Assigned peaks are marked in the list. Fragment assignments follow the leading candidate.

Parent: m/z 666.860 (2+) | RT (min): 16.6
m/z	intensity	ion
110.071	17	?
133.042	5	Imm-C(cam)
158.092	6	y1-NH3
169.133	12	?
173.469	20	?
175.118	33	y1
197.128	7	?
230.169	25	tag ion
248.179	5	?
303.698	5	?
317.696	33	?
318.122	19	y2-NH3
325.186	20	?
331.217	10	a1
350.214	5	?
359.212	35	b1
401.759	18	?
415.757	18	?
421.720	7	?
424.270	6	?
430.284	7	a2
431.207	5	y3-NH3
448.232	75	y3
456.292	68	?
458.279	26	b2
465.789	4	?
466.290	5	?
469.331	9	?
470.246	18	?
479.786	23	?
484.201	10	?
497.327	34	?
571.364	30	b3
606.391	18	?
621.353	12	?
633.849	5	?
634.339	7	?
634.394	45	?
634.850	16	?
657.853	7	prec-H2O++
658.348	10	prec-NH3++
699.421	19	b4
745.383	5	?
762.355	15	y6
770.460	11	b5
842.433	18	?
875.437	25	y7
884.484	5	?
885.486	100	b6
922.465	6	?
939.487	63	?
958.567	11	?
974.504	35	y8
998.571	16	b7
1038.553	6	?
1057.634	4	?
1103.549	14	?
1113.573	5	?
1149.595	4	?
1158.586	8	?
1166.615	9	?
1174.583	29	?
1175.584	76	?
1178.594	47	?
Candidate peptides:
  (tmt)-EVIQADIC(cam)R: 99%
Molecular formula: C53[13C]4H98N15[15N]O18S
Share of listed intensity explained: 40%
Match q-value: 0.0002
From protein: Uncharacterized protein (CTHT_0011700, G0S0Y7)
Organism: Chaetomium thermophilum
Precursor neutral mass: 1331.705 Da
Order taken from the database: none
Probable second peptide in the scan: (tmt)-GPLHPVQVPPSSDPIAR (3+, m/z 666.04): 456.292 (y4); 497.327 (b3); 745.383 (y7); 842.433 (y8); 939.487 (y9); 958.567 (b7); 1038.553 (y10); 1057.634 (b8); 1166.615 (y11)

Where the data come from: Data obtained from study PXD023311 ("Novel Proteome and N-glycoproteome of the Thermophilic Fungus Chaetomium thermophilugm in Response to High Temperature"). The sample was taken from Thermochaetoides thermophila. Digestion: trypsin. Spectra were acquired by HCD fragmentation; the instrument was Q Exactive Plus.